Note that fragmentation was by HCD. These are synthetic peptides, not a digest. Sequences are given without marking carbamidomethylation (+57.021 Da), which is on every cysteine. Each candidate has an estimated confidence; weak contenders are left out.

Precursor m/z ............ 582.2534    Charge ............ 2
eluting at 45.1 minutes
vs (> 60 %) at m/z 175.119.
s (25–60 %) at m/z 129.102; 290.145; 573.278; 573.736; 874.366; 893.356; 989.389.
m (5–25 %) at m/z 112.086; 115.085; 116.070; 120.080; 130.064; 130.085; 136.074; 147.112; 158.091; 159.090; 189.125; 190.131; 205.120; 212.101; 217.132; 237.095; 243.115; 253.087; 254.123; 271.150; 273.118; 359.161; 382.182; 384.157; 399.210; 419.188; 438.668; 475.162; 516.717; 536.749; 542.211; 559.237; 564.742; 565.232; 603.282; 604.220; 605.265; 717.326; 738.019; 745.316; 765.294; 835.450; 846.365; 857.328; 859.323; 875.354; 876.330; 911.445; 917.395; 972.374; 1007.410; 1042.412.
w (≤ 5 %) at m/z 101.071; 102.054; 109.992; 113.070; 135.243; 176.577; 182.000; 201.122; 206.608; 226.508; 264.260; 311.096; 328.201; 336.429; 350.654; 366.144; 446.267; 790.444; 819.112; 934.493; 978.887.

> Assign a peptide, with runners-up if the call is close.
NRQCWEDR - 0.99

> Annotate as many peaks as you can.
175.119 = y1, 290.145 = y2, 419.188 = y3, 605.265 = y4, 765.294 = y5, 893.356 = y6, 271.150 = b2, 399.210 = b3, 559.237 = b4, 745.316 = b5, 874.366 = b6, 989.389 = b7, 158.091 = y1-NH3, 273.118 = y2-NH3, 875.354 = y6-H2O, 876.330 = y6-NH3, 438.668 = y6-NH3++, 516.717 = y7-NH3++, 254.123 = b2-NH3, 382.182 = b3-NH3, 542.211 = b4-NH3, 857.328 = b6-NH3, 972.374 = b7-NH3, 717.326 = a5, 846.365 = a6, 573.736 = precursor-NH3++, 604.220 = internal-QCWE, 101.071 = imm Q, 102.054 = imm E, 112.086 = imm R-NH3, 159.090 = imm W

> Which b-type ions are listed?
b2, b3, b4, b5, b6 and b7.

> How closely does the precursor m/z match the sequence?
Against the calculated m/z of 582.2542, the error is -1.3 ppm.

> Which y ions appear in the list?
y1, y2, y3, y4, y5 and y6.

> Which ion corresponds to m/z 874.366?
The signal at m/z 874.366 is annotated b6: the first 6 residues (NRQCWE), charge 1+.